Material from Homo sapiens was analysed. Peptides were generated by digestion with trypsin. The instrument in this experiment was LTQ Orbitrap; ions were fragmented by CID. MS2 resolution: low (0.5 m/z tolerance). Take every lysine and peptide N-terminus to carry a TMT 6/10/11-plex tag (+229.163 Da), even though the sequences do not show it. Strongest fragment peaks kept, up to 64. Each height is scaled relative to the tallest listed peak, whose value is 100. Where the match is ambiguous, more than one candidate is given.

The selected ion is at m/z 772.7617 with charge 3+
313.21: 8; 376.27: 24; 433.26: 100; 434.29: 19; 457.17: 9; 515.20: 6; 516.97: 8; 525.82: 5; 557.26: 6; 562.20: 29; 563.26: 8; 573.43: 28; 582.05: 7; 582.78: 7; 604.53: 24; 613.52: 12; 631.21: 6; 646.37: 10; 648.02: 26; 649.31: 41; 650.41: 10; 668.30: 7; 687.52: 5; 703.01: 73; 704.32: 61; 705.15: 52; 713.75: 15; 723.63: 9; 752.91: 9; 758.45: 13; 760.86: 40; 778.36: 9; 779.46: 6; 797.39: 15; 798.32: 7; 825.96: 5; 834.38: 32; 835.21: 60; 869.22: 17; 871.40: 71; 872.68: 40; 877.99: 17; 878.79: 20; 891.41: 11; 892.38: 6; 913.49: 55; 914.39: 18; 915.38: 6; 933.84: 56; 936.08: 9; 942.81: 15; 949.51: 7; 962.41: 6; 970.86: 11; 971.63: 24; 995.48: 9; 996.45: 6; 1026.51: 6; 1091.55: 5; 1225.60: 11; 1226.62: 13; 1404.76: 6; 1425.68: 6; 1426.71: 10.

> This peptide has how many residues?
It contains 19 residues.

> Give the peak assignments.
376.27 -> y1+ +K, 433.26 -> y2+ +G, 562.20 -> y3+ +E, 649.31 -> y4+ +S, 778.36 -> y5+ +E, 891.41 -> y6+ +L, 1091.55 -> y8+ +SL, 646.37 -> y10++ +SL, 723.63 -> y12++ +PG, 872.68 -> y15++ +ADL, 515.20 -> b3+ +GEV, 758.45 -> b6+ +GAD, 871.40 -> b7+ +L, 557.26 -> b10++ +PGS, 1225.60 -> b11+ +L, 613.52 -> b11++, 1425.68 -> b13+ +SL, 713.75 -> b13++, 834.38 -> b15++ +LE, 877.99 -> b16++ +S, 970.86 -> b18++ +EG, 604.53 -> b11-H2O++, 648.02 -> b12-H2O++, 704.32 -> b13-H2O++, 760.86 -> b14-H2O++, 942.81 -> b17++ or y17-NH3++, 434.29 -> y2+ M+1, 563.26 -> y3+ M+1, 650.41 -> y4+ M+1, 892.38 -> y6+ M+1

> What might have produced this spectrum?
GEVGADLPGSLSLLESEGK - firm